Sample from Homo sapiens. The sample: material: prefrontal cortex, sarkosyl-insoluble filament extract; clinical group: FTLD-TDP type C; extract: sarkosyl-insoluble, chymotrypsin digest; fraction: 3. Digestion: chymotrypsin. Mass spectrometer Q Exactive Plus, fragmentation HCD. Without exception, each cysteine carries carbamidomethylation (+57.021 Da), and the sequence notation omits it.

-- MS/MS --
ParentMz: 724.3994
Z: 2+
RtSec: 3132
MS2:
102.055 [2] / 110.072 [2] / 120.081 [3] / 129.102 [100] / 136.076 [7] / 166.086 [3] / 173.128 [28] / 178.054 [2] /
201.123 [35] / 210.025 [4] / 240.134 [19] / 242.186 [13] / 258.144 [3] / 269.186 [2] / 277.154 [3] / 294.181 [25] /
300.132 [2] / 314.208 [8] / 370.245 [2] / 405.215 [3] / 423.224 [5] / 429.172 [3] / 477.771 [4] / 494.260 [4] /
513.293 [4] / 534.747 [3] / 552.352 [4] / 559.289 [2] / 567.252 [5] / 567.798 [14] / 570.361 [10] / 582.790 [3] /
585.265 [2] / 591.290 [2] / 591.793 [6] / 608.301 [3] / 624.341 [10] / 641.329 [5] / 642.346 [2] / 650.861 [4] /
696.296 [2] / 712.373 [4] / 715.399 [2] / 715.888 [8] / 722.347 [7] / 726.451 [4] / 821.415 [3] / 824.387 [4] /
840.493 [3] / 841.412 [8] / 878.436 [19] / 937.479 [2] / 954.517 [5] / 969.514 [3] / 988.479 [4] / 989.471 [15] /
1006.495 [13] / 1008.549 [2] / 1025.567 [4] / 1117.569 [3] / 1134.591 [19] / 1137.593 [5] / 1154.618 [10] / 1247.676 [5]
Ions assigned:
166.086 y1 +F
294.181 y2 +K
423.224 y3 +E
494.260 y4 +A
608.301 y5 +N
722.347 y6 +N
821.415 y7 +V
878.436 y8 +G
1006.495 y9 +Q
1134.591 y10 +K
567.798 y10(2+)
1247.676 y11 +I
624.341 y11(2+)
201.123 b2 +SL
314.208 b3 +I
570.361 b5 +KQ
726.451 b7 +GV
840.493 b8 +N
477.771 b9(2+) +N
1025.567 b10 +A
513.293 b10(2+)
1154.618 b11 +E
277.154 y2-NH3
405.215 y3-H2O
988.479 y9-H2O
989.471 y9-NH3
1117.569 y10-NH3
559.289 y10-NH3(2+)
552.352 b5-H2O
1008.549 b10-NH3
1137.593 b11-NH3
173.128 a2
715.399 precursor-H2O(2+)
715.888 precursor-NH3(2+)
240.134 int(EK-H2O)
242.186 int(IK)
258.144 int(EK)
300.132 int(NNA)
370.245 int(IKQ)
429.172 int(NNAE)
102.055 Imm-E
120.081 Imm-F
Proposed peptides: {"SLIKQGVNNAEKF": "99%"}
Formula: C64H106N18O20 | Bond coverage: 11 of 12 | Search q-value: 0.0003 | Taxon: Homo sapiens | Measured neutral mass: 1446.784 Da | Specificity: one end was not made by the enzyme | Residues whose order the peaks leave open: S1-L2